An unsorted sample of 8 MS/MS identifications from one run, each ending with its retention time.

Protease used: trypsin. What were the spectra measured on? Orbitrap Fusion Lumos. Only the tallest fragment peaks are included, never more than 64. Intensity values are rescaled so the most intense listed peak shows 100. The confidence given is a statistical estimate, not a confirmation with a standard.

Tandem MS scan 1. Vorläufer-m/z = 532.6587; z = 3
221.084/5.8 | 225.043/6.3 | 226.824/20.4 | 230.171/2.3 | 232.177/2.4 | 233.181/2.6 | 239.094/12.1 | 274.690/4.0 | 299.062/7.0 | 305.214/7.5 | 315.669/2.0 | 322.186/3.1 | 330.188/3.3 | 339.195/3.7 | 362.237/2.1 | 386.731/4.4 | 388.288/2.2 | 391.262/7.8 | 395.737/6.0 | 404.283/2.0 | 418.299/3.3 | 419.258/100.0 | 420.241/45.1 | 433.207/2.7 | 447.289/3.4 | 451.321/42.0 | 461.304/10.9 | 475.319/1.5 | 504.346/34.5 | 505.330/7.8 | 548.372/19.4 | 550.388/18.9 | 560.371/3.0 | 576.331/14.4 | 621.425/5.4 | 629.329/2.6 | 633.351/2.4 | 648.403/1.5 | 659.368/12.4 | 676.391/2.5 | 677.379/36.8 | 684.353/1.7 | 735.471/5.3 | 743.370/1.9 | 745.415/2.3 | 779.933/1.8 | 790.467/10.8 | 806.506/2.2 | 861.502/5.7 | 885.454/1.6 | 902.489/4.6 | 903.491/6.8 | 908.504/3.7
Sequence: (tmtpro)-GVN(deam)TLANAVK(tmtpro) (confidence 99%)
Assigned peaks: 305.214 whole tag | 362.237 b1 | 451.321 y1 | 461.304 b2 | 550.388 y2 | 576.331 b3 | 621.425 y3 | 659.368 b4-H2O | 677.379 b4 | 735.471 y4 | 790.467 b5 | 806.506 y5 | 861.502 b6
Elution time: 63.7 minutes

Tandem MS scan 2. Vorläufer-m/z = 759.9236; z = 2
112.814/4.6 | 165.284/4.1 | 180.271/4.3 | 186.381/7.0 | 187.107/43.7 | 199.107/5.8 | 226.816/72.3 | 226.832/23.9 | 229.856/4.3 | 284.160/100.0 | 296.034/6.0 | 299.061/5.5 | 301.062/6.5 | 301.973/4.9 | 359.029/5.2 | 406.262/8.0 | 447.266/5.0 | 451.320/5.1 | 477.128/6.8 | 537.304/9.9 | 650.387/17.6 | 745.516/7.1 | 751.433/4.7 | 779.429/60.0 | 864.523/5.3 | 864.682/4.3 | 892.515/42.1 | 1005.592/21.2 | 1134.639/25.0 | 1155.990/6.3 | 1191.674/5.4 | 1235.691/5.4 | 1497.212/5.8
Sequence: (tmtpro)-TMLELLETPPA (confidence 99%)
Assigned peaks: 187.107 y2 | 199.107 int(TP) | 284.160 y3 | 406.262 b1 | 537.304 b2 | 650.387 b3 | 751.433 a4 | 779.429 b4 | 864.523 a5 | 892.515 b5 | 1005.592 b6 | 1134.639 b7 | 1235.691 b8
Elution time: 90.5 minutes

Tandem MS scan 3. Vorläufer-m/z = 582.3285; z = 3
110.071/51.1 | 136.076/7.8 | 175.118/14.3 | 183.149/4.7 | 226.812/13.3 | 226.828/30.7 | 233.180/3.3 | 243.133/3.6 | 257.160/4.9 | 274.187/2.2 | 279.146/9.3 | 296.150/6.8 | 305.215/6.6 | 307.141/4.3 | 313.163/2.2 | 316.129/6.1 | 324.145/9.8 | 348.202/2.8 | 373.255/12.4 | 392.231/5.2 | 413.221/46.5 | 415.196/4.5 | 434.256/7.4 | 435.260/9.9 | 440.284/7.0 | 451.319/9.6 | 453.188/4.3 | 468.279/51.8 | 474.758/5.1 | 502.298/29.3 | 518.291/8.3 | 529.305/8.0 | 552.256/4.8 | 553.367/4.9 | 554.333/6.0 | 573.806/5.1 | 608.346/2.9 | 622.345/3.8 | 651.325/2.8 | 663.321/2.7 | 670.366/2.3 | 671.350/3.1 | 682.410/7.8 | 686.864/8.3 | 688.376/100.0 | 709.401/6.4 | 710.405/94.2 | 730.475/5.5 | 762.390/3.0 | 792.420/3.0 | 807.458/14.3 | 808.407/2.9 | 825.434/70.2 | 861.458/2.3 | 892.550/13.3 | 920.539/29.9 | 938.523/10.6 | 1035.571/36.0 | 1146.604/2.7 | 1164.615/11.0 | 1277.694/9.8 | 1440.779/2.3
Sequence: (tmtpro)-YIEPIHWEVVR (confidence 99%)
Assigned peaks: 110.071 immonium H | 136.076 immonium Y | 175.118 y1 | 243.133 int(IE) | 257.160 y2-NH3 | 274.187 y2 | 296.150 int(HW-CO) | 305.215 whole tag | 316.129 int(WE) | 324.145 int(HW) | 348.202 int(PIH) | 373.255 y3 | 413.221 y6++ | 415.196 int(WEV) | 440.284 a1 | 453.188 int(HWE) | 468.279 b1 | 502.298 y4 | 518.291 y8++ | 529.305 b6++ | 552.256 int(HWEV) | 553.367 a2 | 573.806 y9-H2O++ | 622.345 b7++ | 663.321 int(PIHWE) | 670.366 y5-H2O | 671.350 y5-NH3 | 682.410 a3 | 686.864 b8++ | 688.376 y5 | 710.405 b3 | 762.390 int(PIHWEV) | 807.458 b4 | 808.407 y6-NH3 | 825.434 y6 | 892.550 a5 | 920.539 b5 | 938.523 y7 | 1035.571 y8 | 1146.604 y9-H2O | 1164.615 y9 | 1277.694 y10
Elution time: 74.7 minutes

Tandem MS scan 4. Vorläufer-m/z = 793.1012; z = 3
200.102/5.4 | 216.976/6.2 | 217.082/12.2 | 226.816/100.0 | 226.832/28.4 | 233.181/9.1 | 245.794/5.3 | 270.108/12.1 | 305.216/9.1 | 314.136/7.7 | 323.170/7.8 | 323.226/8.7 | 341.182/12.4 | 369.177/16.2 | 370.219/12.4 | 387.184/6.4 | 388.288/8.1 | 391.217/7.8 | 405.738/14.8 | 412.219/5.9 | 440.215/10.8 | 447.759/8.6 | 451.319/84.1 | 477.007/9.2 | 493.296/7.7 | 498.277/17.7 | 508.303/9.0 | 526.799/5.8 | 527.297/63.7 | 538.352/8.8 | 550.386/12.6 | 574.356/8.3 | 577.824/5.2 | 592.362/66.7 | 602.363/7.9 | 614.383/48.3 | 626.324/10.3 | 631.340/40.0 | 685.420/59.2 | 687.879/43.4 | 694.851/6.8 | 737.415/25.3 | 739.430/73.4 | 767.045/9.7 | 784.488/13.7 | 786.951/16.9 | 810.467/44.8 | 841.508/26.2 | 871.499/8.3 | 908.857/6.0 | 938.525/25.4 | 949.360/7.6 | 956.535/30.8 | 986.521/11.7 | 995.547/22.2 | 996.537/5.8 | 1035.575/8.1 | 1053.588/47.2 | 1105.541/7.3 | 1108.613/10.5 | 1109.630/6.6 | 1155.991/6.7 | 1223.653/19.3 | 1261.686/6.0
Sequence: (tmtpro)-TSVFAQGLDTPN(deam)GVAYK(tmtpro) (confidence 99%)
Assigned peaks: 200.102 int(AQ) | 217.082 int(DT) | 270.108 int(PN(deam)G) | 305.216 whole tag | 314.136 int(DTP) | 369.177 int(PN(deam)GV) | 387.184 int(GLDT) | 440.215 int(PN(deam)GVA) | 451.319 y1 | 493.296 b2 | 527.297 y7++ | 574.356 b3-H2O | 577.824 y8++ | 592.362 b3 | 614.383 y2 | 626.324 y9-H2O++ | 685.420 y3 | 739.430 b4 | 784.488 y4 | 810.467 b5 | 841.508 y5 | 938.525 b6 | 956.535 y6 | 986.521 y16++ | 995.547 b7 | 1053.588 y7 | 1223.653 b9
Elution time: 74.1 minutes

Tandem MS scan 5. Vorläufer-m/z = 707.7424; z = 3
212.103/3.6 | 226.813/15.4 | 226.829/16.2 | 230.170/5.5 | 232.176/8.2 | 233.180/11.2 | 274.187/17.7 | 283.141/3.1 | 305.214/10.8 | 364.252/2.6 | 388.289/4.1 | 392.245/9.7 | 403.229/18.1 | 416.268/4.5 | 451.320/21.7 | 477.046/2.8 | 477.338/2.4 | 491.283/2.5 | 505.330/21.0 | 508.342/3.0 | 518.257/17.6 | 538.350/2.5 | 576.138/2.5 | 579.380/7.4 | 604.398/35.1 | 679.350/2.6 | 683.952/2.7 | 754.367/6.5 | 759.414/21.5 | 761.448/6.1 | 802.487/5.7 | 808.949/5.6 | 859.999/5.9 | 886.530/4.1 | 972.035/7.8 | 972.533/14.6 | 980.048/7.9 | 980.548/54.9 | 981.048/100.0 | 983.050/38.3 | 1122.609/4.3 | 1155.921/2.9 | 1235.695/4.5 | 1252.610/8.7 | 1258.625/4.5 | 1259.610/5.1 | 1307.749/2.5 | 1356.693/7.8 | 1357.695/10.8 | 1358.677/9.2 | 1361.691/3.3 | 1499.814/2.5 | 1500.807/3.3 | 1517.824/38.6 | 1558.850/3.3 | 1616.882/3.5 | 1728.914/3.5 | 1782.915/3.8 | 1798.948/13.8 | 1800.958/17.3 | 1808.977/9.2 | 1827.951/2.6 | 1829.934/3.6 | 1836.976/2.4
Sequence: (tmtpro)-SIVPNALGK(tmtpro)DDEVR (confidence 99%)
Assigned peaks: 274.187 y2 | 283.141 int(PNA) | 305.214 whole tag | 364.252 a1 | 392.245 b1 | 403.229 y3 | 477.338 a2 | 505.330 b2 | 518.257 y4 | 604.398 b3 | 759.414 y11++ | 802.487 b10++ | 808.949 y12++ | 859.999 b11++ | 886.530 b6 | 1122.609 y7 | 1235.695 y8 | 1499.814 y11-H2O | 1500.807 y11-NH3 | 1517.824 y11 | 1616.882 y12
Elution time: 61.7 minutes

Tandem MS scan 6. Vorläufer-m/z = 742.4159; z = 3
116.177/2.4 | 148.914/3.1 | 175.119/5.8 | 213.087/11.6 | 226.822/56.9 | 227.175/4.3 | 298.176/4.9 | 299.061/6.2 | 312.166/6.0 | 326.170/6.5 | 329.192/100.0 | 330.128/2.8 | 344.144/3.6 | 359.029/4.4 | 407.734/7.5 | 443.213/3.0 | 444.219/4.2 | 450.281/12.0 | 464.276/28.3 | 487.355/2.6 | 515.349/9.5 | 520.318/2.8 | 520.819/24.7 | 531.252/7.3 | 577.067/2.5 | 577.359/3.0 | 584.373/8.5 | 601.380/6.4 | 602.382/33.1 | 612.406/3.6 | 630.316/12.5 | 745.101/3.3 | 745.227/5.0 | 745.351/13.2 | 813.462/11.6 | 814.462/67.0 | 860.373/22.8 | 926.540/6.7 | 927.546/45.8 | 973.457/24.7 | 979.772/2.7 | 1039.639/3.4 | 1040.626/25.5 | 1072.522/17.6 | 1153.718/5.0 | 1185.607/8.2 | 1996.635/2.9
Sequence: (tmtpro)-PLSPDILLVLDDVSDPGR (confidence 99%)
Assigned peaks: 175.119 y1 | 213.087 int(PD) | 227.175 int(IL) | 298.176 int(LSP) | 312.166 y3-NH3 | 326.170 int(PDI) | 329.192 y3 | 330.128 int(DDV) | 344.144 int(LDD) | 443.213 int(VLDD) | 444.219 y4 | 487.355 a2 | 515.349 b2 | 531.252 y5 | 584.373 b3-H2O | 602.382 b3 | 630.316 y6 | 745.351 y7 | 814.462 b5 | 860.373 y8 | 927.546 b6 | 973.457 y9 | 1040.626 b7 | 1072.522 y10 | 1153.718 b8 | 1185.607 y11
Elution time: 94.3 minutes

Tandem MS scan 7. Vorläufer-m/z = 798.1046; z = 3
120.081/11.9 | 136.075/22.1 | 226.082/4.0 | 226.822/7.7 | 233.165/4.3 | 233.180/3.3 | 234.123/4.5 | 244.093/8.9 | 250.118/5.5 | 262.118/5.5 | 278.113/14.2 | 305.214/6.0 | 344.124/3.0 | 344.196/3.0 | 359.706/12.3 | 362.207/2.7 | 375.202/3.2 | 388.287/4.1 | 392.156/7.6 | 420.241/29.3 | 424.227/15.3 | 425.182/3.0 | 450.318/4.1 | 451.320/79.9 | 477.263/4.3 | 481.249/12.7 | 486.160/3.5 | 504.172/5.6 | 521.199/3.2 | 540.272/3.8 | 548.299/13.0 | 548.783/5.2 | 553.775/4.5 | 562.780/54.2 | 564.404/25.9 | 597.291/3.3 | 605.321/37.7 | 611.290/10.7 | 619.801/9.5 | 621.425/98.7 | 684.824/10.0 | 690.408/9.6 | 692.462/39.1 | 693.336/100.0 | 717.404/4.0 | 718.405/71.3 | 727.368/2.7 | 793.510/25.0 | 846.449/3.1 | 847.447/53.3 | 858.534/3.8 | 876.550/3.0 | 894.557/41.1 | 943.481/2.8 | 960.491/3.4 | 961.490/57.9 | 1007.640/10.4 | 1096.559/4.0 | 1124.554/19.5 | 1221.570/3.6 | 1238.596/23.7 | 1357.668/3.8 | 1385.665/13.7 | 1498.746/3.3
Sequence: (tmtpro)-N(deam)GAGIENYNFITTAGLK(tmtpro) (confidence 99%)
Assigned peaks: 120.081 immonium F | 136.075 immonium Y | 226.082 int(EN-H2O) | 234.123 int(NF-CO) | 244.093 int(EN) | 250.118 int(NY-CO) | 262.118 int(NF) | 278.113 int(NY) | 305.214 whole tag | 344.196 int(FIT-H2O) | 362.207 int(FIT) | 375.202 int(NFI) | 392.156 int(NYN) | 420.241 b1 | 425.182 int(YNF) | 451.320 y1 | 477.263 b2 | 521.199 int(ENYN) | 548.299 b3 | 564.404 y2 | 605.321 b4 | 621.425 y3 | 690.408 a5 | 692.462 y4 | 718.405 b5 | 793.510 y5 | 847.447 b6 | 876.550 y6-H2O | 894.557 y6 | 943.481 b7-H2O | 961.490 b7 | 1007.640 y7 | 1096.559 a8 | 1124.554 b8 | 1221.570 b9-NH3 | 1238.596 b9 | 1357.668 a10 | 1385.665 b10 | 1498.746 b11
Elution time: 81.9 minutes

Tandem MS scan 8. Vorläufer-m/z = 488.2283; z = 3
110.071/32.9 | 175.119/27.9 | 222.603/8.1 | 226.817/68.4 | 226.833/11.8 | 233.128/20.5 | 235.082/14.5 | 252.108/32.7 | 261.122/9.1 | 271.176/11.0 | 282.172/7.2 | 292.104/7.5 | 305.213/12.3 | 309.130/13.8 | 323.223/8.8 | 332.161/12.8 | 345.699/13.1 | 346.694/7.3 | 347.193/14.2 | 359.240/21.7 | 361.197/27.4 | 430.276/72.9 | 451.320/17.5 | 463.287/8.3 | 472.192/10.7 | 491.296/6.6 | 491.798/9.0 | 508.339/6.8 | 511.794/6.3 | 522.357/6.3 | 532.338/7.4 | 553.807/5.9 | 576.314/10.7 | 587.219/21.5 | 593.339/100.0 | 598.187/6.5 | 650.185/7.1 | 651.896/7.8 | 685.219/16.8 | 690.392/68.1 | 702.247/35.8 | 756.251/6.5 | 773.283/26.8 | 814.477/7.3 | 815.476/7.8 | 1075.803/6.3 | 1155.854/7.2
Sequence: NHGYDDAPYAALR (confidence 99%)
Assigned peaks: 110.071 immonium H | 175.119 y1 | 233.128 int(PY-CO) | 235.082 b2-NH3 | 252.108 b2 | 261.122 int(PY) | 271.176 y2-NH3 | 292.104 b3-NH3 | 309.130 b3 | 332.161 int(APY) | 345.699 y6++ | 359.240 y3 | 430.276 y4 | 472.192 b4 | 576.314 y5-NH3 | 587.219 b5 | 593.339 y5 | 685.219 b6-NH3 | 690.392 y6 | 702.247 b6 | 756.251 b7-NH3 | 773.283 b7
Elution time: 43.8 minutes